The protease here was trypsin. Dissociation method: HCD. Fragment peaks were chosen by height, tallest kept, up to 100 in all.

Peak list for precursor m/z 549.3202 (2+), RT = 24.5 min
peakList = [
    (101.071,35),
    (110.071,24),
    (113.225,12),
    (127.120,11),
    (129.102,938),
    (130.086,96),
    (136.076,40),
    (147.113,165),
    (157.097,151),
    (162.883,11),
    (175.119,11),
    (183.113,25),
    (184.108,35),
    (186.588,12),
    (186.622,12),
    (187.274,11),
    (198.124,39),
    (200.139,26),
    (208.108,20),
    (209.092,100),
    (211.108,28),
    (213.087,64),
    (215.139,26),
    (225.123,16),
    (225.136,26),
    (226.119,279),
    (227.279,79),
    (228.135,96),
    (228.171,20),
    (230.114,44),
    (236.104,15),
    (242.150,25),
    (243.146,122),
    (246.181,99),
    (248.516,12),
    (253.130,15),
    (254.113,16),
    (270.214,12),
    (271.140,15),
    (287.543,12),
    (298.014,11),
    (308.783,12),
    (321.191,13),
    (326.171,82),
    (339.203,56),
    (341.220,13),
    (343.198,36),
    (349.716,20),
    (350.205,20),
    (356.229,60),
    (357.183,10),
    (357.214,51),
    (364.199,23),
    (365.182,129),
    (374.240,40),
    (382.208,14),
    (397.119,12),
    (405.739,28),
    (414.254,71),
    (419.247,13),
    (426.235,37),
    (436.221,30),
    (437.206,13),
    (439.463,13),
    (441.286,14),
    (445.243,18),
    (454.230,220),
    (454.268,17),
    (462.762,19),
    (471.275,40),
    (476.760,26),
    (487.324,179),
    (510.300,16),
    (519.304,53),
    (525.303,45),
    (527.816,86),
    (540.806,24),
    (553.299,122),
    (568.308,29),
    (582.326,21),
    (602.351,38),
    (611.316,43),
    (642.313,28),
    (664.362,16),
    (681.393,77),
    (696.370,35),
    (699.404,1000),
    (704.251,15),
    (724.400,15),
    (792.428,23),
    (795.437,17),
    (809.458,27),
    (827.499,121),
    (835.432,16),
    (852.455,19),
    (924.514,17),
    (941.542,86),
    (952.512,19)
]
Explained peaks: 147.113 [y1], 246.181 [y2], 374.240 [y3], 487.324 [y4], 602.351 [y5], 699.404 [y6], 350.205 [y6^2], 827.499 [y7], 414.254 [y7^2], 941.542 [y8], 471.275 [y8^2], 157.097 [b1], 271.140 [b2], 611.316 [b5], 724.400 [b6], 852.455 [b7], 130.086 [y1-NH3], 228.171 [y2-H2O], 356.229 [y3-H2O], 357.214 [y3-NH3], 681.393 [y6-H2O], 405.739 [y7-NH3^2], 924.514 [y8-NH3], 462.762 [y8-NH3^2], 253.130 [b2-H2O], 254.113 [b2-NH3], 382.208 [b3-NH3], 835.432 [b7-NH3], 129.102 [a1], 243.146 [a2], 540.806 [p-NH3^2], 200.139 [internal-QV-CO], 213.087 [internal-PD], 228.135 [internal-QV], 242.150 [internal-LQ], 326.171 [internal-PDL], 341.220 [internal-LQV], 454.230 [internal-PDLQ], 454.268 [internal-KPDL], 553.299 [internal-PDLQV], 101.071 [immonium Q]
Candidate: (carb)-LNKPDLQVK
Certainty: 85%
Could also be: -
Modified residues: carbamylation on the N-terminus
Elemental formula: C48H84N14O15
Error: +1.6 ppm
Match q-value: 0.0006
Precursor neutral mass: 1096.626 Da